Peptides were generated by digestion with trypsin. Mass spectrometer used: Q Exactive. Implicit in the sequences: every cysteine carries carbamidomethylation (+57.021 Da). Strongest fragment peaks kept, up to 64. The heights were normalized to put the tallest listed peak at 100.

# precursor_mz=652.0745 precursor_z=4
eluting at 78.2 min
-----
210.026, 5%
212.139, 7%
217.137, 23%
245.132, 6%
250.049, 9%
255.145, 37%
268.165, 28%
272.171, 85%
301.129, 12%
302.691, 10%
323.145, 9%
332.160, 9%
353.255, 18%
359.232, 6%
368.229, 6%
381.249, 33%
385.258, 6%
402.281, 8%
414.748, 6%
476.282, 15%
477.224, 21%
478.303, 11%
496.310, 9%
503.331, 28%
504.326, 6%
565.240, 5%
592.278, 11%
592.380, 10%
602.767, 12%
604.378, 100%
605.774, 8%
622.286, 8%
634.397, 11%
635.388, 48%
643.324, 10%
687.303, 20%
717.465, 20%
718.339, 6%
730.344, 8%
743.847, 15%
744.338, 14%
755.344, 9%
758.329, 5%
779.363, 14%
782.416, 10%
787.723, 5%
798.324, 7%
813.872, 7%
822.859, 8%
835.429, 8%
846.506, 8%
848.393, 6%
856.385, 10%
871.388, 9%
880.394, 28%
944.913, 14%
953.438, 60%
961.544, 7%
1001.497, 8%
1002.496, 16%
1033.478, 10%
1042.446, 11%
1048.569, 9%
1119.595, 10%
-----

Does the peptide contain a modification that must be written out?
No, there is none to report.

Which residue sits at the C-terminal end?
Lysine (K).

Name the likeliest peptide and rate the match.
MLKCNEEHPAYLASDEITTVRK
Match probability: 0.99
Competing matches: none in contention

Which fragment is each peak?
mz,ion
402.281,y3
503.331,y4
604.378,y5
302.691,y5++
717.465,y6
359.232,y6++
846.506,y7
961.544,y8
1048.569,y9
1119.595,y10
782.416,y14++
787.723,y20+++
245.132,b2
1042.446,b8
605.774,b10++
687.303,b11++
743.847,b12++
779.363,b13++
880.394,b15++
944.913,b16++
385.258,y3-NH3
414.748,y7-H2O++
758.329,b6-H2O
813.872,b14-H2O++
871.388,b15-H2O++
217.137,a2
332.160,int PAY

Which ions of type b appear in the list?
b2, b8, b10, b11, b12, b13, b15 and b16.

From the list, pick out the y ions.
y3, y4, y5, y6, y7, y8, y9, y10, y14 and y20.

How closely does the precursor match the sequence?
The expected m/z is 652.0742, making the error +0.5 ppm.